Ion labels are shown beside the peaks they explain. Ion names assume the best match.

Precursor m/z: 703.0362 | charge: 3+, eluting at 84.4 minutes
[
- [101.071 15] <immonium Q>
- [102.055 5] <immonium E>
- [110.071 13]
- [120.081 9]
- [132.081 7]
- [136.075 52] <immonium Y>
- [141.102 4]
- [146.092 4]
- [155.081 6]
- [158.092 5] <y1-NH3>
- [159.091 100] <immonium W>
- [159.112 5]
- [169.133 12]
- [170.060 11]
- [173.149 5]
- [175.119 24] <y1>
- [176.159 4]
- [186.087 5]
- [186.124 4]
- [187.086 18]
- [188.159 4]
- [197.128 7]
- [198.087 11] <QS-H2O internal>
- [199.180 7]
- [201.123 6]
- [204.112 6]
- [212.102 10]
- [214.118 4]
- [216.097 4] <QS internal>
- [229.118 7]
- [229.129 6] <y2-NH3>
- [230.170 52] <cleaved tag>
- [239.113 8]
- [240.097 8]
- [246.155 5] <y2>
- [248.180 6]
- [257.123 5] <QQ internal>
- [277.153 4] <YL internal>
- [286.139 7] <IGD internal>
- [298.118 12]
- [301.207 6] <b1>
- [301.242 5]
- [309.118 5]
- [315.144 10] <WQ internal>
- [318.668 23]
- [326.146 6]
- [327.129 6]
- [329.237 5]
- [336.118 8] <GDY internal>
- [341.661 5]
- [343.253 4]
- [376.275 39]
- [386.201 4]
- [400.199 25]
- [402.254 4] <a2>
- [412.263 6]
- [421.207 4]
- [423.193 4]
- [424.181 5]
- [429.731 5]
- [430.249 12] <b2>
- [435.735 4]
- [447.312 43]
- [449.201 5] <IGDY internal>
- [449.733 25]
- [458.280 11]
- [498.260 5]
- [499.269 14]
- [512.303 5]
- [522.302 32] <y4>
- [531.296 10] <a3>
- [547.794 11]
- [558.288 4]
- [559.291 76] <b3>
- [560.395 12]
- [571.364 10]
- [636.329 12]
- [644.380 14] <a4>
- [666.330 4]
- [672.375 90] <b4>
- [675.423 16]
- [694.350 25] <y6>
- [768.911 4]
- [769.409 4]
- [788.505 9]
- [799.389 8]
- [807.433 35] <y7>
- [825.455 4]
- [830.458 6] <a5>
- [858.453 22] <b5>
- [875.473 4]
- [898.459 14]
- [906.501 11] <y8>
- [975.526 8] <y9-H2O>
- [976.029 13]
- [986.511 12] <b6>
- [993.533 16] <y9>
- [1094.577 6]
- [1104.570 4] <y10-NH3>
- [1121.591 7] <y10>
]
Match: [+229.1629]-AEEIWQQSVIGDYLAR
Match probability: 99%
Other contenders: none found
Calculated monoisotopic mass: 2106.0949 Da; Precursor mass error: -3.8 ppm; Backbone bonds with an ion: 13 of 15; From protein: Nucleolar transcription factor 1 (Ubtf, P25976); Protein positions: 488-503; Measured neutral mass: 2106.087 Da; Order taken from the database: G11-D12, Y13-L14

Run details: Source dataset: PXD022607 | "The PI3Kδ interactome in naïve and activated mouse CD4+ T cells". Organism of origin: Mus musculus. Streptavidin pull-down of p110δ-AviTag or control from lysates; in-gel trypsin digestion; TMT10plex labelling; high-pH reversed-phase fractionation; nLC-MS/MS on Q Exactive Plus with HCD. Sample conditions: material: CD4+ T cell blasts; extract: streptavidin affinity purification; mixed: p110δ-AviTag vs control pull-down, unstimulated vs TCR-stimulated. Protease: trypsin. Mass spectrometer Q Exactive Plus, fragmentation HCD.